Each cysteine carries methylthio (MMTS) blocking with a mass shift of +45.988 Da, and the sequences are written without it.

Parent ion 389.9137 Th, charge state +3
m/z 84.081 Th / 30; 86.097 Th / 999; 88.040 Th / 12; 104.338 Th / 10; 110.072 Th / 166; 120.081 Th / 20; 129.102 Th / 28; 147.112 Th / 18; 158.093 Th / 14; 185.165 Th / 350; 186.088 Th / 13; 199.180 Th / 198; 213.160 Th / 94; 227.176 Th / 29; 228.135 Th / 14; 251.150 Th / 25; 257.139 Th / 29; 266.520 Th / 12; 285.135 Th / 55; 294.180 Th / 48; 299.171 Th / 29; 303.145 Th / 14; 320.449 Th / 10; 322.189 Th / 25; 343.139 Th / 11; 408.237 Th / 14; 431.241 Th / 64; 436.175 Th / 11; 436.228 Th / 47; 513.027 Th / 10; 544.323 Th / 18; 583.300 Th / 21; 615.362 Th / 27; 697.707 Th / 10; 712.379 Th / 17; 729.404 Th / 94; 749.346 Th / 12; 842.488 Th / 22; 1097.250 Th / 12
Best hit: LVLINAIHFK (prob. 99%)
PTMs: none
Molecular formula: C57H94N14O12
Precursor mass error: +1.5 ppm
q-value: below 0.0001
Observed mass: 1166.719 Da
Interpreted peaks: 86.097 -> immonium L/I, 185.165 -> a2, 199.180 -> LI-28 internal, 110.072 -> immonium H, 729.404 -> y6, 213.160 -> b2, 431.241 -> y3, 285.135 -> HF internal, 294.180 -> y2, 436.228 -> NAIH internal, 84.081 -> immonium K-17, 227.176 -> LI internal, 257.139 -> HF-28 internal, 299.171 -> INA internal, 129.102 -> y1-18, 615.362 -> y5, 251.150 -> IH internal, 322.189 -> AIH internal, 842.488 -> y7, 120.081 -> immonium F, 147.112 -> y1, 544.323 -> y4, 712.379 -> y6-17, 228.135 -> IN internal, 158.093 -> NA-28 internal, 186.088 -> NA internal

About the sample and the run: organism=Diaphorina citri. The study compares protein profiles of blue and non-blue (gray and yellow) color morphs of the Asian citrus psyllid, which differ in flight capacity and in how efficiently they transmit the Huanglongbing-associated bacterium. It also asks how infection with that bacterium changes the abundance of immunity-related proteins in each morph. The digesting enzyme was trypsin. Measurements were performed with Q Exactive as the instrument.